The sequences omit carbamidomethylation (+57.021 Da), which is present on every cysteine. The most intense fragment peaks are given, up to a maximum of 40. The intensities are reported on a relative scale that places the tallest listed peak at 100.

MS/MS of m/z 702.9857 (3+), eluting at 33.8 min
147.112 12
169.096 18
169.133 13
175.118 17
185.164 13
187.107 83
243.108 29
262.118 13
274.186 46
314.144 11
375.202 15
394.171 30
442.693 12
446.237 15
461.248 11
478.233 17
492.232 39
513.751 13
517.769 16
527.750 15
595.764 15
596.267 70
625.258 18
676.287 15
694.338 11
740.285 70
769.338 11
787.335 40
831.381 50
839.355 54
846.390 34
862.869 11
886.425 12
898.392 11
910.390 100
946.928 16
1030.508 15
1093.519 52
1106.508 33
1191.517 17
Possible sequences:
* DVPATNCKDPVAVDDM(ox)TSR	0.99
Modified residues: oxidation on M16
Precursor mass error: -0.2 ppm
Precursor neutral mass: 2105.935 Da
Ion assignments:
169.096	int. PA
175.118	y1
187.107	a2
446.237	y4-CH4SO
625.258	y5
676.287	y6-CH4SO
740.285	y6
839.355	y7
846.390	y8-CH4SO
862.869	y15++
898.392	y16++
910.390	y8
946.928	y17++
1106.508	y10

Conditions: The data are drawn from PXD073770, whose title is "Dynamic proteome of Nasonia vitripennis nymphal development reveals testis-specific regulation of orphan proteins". The sample analysed here came from Nasonia vitripennis. The sample was digested using trypsin. The peptides were measured on Q Exactive HF.